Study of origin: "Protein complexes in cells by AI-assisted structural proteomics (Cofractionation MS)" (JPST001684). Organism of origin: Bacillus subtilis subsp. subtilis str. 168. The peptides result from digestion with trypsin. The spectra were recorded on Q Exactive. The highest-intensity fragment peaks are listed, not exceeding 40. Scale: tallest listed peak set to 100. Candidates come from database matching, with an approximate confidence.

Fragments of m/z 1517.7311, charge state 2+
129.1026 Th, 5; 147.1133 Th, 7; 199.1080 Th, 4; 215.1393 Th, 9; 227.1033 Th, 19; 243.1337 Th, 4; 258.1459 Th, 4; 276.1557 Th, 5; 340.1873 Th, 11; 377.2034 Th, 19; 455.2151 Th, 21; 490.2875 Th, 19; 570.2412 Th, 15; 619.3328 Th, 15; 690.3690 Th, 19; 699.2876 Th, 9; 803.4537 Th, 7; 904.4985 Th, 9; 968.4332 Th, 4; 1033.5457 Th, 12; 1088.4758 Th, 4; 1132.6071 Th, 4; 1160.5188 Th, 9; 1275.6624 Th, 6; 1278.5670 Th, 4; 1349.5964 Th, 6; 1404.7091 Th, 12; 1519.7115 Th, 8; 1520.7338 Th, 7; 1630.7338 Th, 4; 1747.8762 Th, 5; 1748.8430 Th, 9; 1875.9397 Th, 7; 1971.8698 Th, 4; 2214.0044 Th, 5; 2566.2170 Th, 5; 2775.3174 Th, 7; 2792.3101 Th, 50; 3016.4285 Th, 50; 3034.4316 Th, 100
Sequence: ELPELDDEFAKDIDEE[+14.0157]VETLAELTEK
Estimated probability: 80%
Runners-up: ELPELDDEFAKDIDE[+14.0157]EVETLAELTEK (prob. 5%)
Protein: Trigger factor (tig, P80698)
Location: 246-271
Organism: Bacillus subtilis
Neutral mass: 3033.448 Da
What each peak is (first sequence):
- y1-H2O, 129.1026
- y1, 147.1133
- int. PE-CO, 199.1080
- a2, 215.1393
- int. PE, 227.1033
- b2, 243.1337
- y2-H2O, 258.1459
- y2, 276.1557
- b3, 340.1873
- y3, 377.2034
- int. PELD, 455.2151
- y4, 490.2875
- int. PELDD, 570.2412
- y5, 619.3328
- y6, 690.3690
- int. PELDDE, 699.2876
- y7, 803.4537
- y8, 904.4985
- y9, 1033.5457
- b9, 1088.4758
- y10, 1132.6071
- y11, 1275.6624
- y12, 1404.7091
- y13, 1519.7115
- b14, 1630.7338
- y15, 1747.8762
- y16, 1875.9397
- b19-H2O, 2214.0044
- y22, 2566.2170
- y24-NH3, 2775.3174
- y24, 2792.3101